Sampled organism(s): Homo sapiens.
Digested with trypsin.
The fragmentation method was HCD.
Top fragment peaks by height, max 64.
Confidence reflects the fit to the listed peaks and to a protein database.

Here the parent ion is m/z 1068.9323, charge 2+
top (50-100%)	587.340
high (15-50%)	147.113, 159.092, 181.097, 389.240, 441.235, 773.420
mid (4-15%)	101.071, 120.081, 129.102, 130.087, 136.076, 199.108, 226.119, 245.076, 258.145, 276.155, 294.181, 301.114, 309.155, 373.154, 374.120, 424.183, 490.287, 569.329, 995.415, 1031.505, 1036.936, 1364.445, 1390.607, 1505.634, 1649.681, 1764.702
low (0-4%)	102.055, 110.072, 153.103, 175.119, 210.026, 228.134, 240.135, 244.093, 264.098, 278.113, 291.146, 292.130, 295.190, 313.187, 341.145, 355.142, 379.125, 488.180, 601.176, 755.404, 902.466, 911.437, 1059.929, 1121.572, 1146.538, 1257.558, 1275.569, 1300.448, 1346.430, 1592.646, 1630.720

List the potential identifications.
1. M[+15.9949]PQDGSDDEDEEWPTLEK: 99%

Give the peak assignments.
immonium Q (101.071); immonium E (102.055); y1-H2O (129.102); y1-NH3 (130.087); y1 (147.113); immonium W (159.092); b2-CH4SO (181.097); internal PT (199.108); internal PQ (226.119); internal QD (244.093); internal DE (245.076); y2-H2O (258.145); y2 (276.155); internal QDG (301.114); b3-CH4SO (309.155); internal PQD (341.145); b3-H2O (355.142); b3 (373.154); internal EDE (374.120); y3 (389.240); b4-CH4SO (424.183); internal PTLE (441.235); b4 (488.180); y4 (490.287); y5-H2O (569.329); y5 (587.340); y6-H2O (755.404); y6 (773.420); y7 (902.466); y17++ (995.415); y8 (1031.505); parent-CH4SO++ (1036.936); parent-H2O++ (1059.929); y9 (1146.538); y10-H2O (1257.558); y10 (1275.569); b12-CH4SO (1300.448); b12-H2O (1346.430); b12 (1364.445); y11 (1390.607); y12 (1505.634); y14 (1649.681); y15 (1764.702)

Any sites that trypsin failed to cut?
Zero.

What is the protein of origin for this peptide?
Bystin (BYSL, Q13895), residues 93 to 110.

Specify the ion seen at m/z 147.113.
The peak at m/z 147.113 belongs to y1, i.e. the last residue (K), charge 1+.